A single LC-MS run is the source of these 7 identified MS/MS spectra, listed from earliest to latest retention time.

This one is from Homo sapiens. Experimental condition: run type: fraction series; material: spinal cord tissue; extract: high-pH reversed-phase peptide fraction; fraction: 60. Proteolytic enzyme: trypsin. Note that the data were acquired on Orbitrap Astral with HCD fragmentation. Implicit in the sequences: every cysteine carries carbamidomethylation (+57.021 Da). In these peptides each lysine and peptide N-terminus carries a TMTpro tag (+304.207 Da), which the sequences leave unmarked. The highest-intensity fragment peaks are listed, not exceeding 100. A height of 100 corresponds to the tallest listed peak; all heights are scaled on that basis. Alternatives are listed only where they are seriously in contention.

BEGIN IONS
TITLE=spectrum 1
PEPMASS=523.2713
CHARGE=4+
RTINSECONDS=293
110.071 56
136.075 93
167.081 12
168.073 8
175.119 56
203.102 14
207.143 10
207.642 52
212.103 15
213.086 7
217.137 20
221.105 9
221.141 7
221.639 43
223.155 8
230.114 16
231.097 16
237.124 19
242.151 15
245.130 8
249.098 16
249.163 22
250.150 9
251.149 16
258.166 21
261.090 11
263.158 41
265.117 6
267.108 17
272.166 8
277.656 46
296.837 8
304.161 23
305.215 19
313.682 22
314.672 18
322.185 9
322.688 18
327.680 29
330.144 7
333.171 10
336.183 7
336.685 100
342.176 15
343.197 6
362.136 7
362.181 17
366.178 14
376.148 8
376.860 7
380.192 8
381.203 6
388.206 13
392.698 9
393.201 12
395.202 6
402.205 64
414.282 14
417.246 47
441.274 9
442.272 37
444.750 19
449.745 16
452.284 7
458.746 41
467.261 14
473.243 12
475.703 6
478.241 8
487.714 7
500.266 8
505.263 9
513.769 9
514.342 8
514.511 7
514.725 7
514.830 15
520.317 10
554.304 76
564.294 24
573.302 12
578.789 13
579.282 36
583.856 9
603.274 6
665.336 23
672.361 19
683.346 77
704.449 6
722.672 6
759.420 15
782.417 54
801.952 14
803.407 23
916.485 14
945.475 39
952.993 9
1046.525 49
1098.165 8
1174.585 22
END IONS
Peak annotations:
336.685: b3++
136.075: imm Y
683.346: y5
554.304: y4
402.205: b4++
175.119: y1
110.071: imm H
782.417: y6
1046.525: y8
417.246: y3
277.656: y4++
221.639: b1++
263.158: b2-H2O++
458.746: b5++
945.475: y7
442.272: b1
579.282: y9-NH3++
327.680: b3-H2O++
564.294: b7-H2O++
304.161: y2
665.336: y5-H2O
803.407: b4
1174.585: y9
217.137: int MI-CO
672.361: b3
305.215: tag ion
237.124: int TY-CO
267.108: int EH
362.181: int EHI-H2O
231.097: int TE
230.114: int QT
251.149: int HI
249.098: int EH-H2O
449.745: b5-H2O++
212.103: int QT-H2O
342.176: y5++
242.151: int IQ
203.102: int TE-CO
414.282: a1
366.178: int VEH
916.485: b5
578.789: y9-H2O++
573.302: b7++
473.243: y7++
393.201: b4-H2O++
261.090: int EM
333.171: y5-H2O++
513.769: b6-H2O++
223.155: int HI-CO
245.130: int MI
272.166: b2++
380.192: int EHI
213.086: int TE-H2O
362.136: int TEM
343.197: int IQT
265.117: int TY
Likeliest peptide: HTEMIQTYVEHIER
Chance of being right: 0.99
Calculated monoisotopic mass: 2089.0587 Da
Measured neutral mass: 2089.056 Da

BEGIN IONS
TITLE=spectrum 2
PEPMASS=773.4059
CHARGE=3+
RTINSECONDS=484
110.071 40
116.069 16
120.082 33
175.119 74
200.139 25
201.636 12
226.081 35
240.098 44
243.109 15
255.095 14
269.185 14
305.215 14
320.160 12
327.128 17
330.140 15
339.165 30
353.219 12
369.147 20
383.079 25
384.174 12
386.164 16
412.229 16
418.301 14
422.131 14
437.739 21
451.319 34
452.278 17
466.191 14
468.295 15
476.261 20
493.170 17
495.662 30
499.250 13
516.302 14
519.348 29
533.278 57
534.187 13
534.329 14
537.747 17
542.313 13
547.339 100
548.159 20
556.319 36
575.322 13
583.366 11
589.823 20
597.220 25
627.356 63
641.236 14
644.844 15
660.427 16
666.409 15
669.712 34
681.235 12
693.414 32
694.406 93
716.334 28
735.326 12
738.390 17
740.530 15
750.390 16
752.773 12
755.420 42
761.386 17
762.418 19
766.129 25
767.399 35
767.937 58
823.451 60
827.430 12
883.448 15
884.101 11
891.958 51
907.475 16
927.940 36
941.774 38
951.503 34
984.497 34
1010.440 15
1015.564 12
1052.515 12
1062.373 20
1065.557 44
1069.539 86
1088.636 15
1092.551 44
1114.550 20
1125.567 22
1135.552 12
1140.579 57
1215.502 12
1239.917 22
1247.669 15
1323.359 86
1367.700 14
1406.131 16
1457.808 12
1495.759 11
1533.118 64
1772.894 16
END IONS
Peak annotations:
547.339: b2
694.406: b3
1069.539: y10
175.119: y1
627.356: y6
823.451: b4
1140.579: y11
1065.557: b6
755.420: y7
556.319: y5
767.399: prec-H2O+++
951.503: b5
120.082: imm F
519.348: a2
738.390: y7-NH3
386.164: int AANE
666.409: a3
1367.700: y13
418.301: b1
305.215: tag ion
1052.515: y10-NH3
1495.759: y14
Likeliest peptide: IEFEQNLAANEQAGPINR
Chance of being right: 0.99
Calculated monoisotopic mass: 2317.1987 Da
Measured neutral mass: 2317.196 Da

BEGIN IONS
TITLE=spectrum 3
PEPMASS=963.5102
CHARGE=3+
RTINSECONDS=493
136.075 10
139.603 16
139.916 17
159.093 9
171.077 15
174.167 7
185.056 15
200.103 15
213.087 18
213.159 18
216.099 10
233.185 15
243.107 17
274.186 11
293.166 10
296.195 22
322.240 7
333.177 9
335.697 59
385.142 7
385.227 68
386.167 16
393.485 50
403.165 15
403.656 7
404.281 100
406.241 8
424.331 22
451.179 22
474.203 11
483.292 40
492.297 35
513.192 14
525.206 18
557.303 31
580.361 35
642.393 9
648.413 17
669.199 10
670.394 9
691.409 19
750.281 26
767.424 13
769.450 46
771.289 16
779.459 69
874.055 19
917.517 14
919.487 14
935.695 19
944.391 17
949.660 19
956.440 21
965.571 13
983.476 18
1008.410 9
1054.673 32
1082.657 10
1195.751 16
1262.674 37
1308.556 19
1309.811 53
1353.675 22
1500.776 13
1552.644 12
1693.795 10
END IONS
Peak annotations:
779.459: y4
385.227: b4++
335.697: b3++
769.450: b4
483.292: b6-H2O++
580.361: y2
492.297: b6++
557.303: b2
1195.751: b8
965.571: b6-H2O
1082.657: b7
1693.795: y12
670.394: b3
642.393: a3
Likeliest peptide: DHIVLTVLPDQDQSDEAQEK
Chance of being right: 0.90
Calculated monoisotopic mass: 2887.5060 Da
Measured neutral mass: 2887.509 Da

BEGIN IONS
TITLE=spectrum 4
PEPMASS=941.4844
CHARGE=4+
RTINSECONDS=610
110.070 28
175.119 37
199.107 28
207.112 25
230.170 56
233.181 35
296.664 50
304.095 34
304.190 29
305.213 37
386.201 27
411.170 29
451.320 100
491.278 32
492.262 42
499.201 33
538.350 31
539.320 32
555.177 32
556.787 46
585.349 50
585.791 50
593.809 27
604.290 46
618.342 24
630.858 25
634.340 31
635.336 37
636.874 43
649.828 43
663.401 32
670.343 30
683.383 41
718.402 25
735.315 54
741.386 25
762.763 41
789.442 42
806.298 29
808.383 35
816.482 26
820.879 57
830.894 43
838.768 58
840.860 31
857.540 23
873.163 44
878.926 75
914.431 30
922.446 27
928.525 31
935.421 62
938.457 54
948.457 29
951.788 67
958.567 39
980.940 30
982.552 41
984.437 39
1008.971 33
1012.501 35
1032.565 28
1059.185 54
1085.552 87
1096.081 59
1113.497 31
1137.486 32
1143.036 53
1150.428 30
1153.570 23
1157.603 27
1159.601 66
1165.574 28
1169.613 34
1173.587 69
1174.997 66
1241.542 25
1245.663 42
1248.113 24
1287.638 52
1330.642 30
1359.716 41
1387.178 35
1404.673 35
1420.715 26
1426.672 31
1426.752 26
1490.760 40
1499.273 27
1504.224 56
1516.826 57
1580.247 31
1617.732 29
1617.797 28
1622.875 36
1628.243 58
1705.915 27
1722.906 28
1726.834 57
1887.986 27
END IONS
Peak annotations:
451.320: y1
878.926: b14-NH3++
1516.826: y7
556.787: b8++
830.894: b13++
636.874: y5++
492.262: b7++
789.442: b5
305.213: tag ion
1008.971: b16-H2O++
491.278: b2
1426.672: b11
110.070: imm H
718.402: b4
Likeliest peptide: ADVQAHGEGQEFSITCLVDEEEMKK
Chance of being right: 0.90
Calculated monoisotopic mass: 3761.9062 Da
Measured neutral mass: 3761.908 Da

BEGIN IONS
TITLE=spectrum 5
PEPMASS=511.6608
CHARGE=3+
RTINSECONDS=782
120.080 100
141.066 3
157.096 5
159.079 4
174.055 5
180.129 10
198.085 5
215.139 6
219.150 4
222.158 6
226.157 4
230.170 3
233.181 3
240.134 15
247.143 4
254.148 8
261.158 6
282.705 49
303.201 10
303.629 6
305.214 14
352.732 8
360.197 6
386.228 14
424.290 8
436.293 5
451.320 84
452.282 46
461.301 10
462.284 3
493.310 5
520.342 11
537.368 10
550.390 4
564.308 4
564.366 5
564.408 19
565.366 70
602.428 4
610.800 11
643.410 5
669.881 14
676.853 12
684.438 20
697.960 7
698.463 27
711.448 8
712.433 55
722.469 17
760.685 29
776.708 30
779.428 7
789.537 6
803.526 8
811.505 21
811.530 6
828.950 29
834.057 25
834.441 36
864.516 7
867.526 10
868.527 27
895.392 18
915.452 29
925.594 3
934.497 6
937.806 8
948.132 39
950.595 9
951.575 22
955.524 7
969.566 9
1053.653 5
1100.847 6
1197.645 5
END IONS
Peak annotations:
120.080: imm F
451.320: y1
565.366: b2
712.433: b3
282.705: y2++
452.282: b1
868.527: b5
811.505: b4
684.438: a3
564.408: y2
722.469: y4
305.214: tag ion
537.368: a2
969.566: b6
950.595: y6-H2O
424.290: a1
352.732: y4-H2O++
803.526: y5-H2O
215.139: int TL
261.158: int IF
157.096: int VG
219.150: int FV-CO
247.143: int FV
Likeliest peptide: FIFVGTLK
Chance of being right: 0.99
Calculated monoisotopic mass: 1531.9623 Da
Measured neutral mass: 1531.961 Da

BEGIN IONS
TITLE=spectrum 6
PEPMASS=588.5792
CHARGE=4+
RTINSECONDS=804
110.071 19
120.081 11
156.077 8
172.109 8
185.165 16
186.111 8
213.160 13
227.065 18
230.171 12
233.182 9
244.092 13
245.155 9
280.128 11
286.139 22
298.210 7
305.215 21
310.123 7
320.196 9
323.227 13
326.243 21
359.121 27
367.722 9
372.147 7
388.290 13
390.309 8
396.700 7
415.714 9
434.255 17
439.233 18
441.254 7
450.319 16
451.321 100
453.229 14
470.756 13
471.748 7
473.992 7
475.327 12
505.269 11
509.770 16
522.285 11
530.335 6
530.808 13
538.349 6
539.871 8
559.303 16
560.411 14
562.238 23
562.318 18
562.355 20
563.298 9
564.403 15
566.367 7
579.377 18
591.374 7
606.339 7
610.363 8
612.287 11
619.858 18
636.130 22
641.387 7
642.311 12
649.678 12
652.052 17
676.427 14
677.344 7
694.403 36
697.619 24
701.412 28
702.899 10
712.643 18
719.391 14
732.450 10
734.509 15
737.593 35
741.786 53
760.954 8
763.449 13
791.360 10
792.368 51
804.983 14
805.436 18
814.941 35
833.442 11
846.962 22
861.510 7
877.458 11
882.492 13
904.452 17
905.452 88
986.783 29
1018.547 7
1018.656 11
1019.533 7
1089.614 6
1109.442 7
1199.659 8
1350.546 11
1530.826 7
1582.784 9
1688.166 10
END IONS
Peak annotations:
451.321: y1
905.452: b5
792.368: b4
694.403: y3
359.121: int QDD
305.215: tag ion
326.243: int LLV
562.355: y2-NH3
579.377: y2
562.318: b2
805.436: y4-NH3
434.255: b1
877.458: a5
1018.547: b6
677.344: b3
298.210: int LLA
Likeliest peptide: EQDDLLVLLADQDQK
Chance of being right: 0.99
Calculated monoisotopic mass: 2350.2877 Da
Measured neutral mass: 2350.288 Da

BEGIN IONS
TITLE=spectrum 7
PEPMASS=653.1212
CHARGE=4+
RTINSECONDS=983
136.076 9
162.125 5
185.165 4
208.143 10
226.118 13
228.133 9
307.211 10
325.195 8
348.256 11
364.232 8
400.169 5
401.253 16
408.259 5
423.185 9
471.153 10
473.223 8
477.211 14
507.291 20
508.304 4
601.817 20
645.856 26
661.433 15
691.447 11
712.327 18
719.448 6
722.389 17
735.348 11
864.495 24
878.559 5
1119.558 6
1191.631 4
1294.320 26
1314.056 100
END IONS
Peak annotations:
645.856: y10++
864.495: y14++
507.291: b2
136.076: imm Y
719.448: b4
408.259: a1
1191.631: y9
Likeliest peptide: MAVLYPQVIVDHPFFFLIR
Chance of being right: 0.90
Calculated monoisotopic mass: 2608.4564 Da
Measured neutral mass: 2608.456 Da